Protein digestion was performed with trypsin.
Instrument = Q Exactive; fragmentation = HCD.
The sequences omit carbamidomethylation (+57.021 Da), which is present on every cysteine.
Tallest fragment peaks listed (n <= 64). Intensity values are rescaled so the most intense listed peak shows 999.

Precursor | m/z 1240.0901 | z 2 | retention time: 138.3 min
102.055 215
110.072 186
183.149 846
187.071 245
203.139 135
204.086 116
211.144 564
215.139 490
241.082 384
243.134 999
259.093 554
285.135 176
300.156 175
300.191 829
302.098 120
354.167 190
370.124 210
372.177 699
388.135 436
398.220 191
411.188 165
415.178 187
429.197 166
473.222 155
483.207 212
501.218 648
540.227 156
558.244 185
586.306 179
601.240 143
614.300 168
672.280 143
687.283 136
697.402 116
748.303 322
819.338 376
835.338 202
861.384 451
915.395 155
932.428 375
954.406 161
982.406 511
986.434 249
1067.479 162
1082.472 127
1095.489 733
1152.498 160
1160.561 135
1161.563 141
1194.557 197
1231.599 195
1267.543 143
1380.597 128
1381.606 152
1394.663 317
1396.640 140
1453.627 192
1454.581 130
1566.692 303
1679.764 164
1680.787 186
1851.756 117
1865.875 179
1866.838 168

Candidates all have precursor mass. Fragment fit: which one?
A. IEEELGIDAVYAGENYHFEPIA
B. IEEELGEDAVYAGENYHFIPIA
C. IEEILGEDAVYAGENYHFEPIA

B, namely IEEELGEDAVYAGENYHFIPIA. Matches (b and y ions) = 7 for A, 13 for B and 4 for C.

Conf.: 0.99
Annotation: 243.134 (b2) | 300.191 (y3) | 372.177 (b3) | 501.218 (b4) | 215.139 (a2) | 388.135 (internal EEE) | 1394.663 (y12) | 986.434 (b9) | 102.055 (imm(E)) | 483.207 (b4-18) | 370.124 (internal EEE-18) | 1231.599 (y11) | 398.220 (internal HFI) | 354.167 (b3-18) | 415.178 (internal LGED) | 110.072 (imm(H)) | 586.306 (a5) | 1865.875 (y17) | 300.156 (internal ELG) | 614.300 (b5) | 429.197 (internal EELG) | 1067.479 (b10-18) | 473.222 (a4) | 915.395 (b8) | 1161.563 (y10 M+1) | 1160.561 (y10) | 203.139 (y2) | 302.098 (internal GED) | 697.402 (y6)